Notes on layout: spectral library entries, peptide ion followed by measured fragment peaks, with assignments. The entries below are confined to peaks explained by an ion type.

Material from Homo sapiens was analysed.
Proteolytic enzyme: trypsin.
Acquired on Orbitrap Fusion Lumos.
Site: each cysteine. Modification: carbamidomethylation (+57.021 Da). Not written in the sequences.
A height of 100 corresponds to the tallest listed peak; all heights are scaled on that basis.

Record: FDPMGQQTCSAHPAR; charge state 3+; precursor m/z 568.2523
110.072,19%(imm(H)) 120.081,47%(imm(F)) 175.120,12%(y1) 186.088,15%(GQ internal) 201.106,44%(PM-CO internal) 229.101,24%(PM internal) 235.108,31%(a2) 263.104,26%(b2)
343.210,95%(y3) 480.274,21%(y4) 480.889,100%(y13+++) 505.235,15%(y9-H2O++) 505.734,21%(y9-NH3++) 514.243,13%(y9++) 598.269,16%(y11-NH3++) 606.781,69%(y11++)
638.340,18%(y6) 672.303,35%(y12++) 720.827,43%(y13++) 899.418,29%(y8)
Match probability: 0.99

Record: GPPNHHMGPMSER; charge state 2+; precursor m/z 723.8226
127.087,58%(a2) 155.082,45%(b2) 175.120,31%(y1) 234.125,23%(b3-H2O) 252.137,20%(b3) 475.247,14%(a5) 503.240,26%(b5) 541.239,35%(y9++)
619.290,14%(y5) 640.300,19%(b6) 646.789,19%(y11++) 676.311,52%(y6) 695.319,38%(y12++) 715.318,68%(precursor-NH3++) 771.342,38%(b7) 807.355,68%(y7)
944.414,100%(y8) 1081.463,23%(y9) 1195.523,31%(y10) 1272.507,14%(b12) 1275.547,13%(y11-NH3) 1292.566,93%(y11)
Match probability: 0.99